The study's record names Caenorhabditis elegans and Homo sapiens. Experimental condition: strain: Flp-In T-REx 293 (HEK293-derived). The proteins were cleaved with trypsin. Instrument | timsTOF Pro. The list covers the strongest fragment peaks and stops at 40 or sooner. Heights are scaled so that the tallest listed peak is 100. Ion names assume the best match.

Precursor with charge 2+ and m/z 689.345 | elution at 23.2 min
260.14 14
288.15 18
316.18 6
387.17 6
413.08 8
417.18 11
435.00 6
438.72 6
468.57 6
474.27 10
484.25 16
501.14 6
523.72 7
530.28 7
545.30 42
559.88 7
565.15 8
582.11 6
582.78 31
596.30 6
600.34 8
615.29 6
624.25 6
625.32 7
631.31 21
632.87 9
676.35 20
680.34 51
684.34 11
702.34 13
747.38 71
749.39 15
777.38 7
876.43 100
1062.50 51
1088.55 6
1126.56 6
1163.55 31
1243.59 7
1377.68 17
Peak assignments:
387.17  internal WEA
417.18  internal TWE
438.72  y7^2
484.25  b4-18
545.30  y4
631.31  b5
676.35  y5
680.34  precursor-18^2
684.34  b6-18
702.34  b6
747.38  y6
876.43  y7
1062.50  y8
1163.55  y9
1377.68  precursor
Ranked matches:
* TLTWEAMEQIR (confidence 0.99)
Molecular formula: C60H96N16O19S
Intensity explained: 68%
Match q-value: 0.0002
Measured neutral mass: 1376.675 Da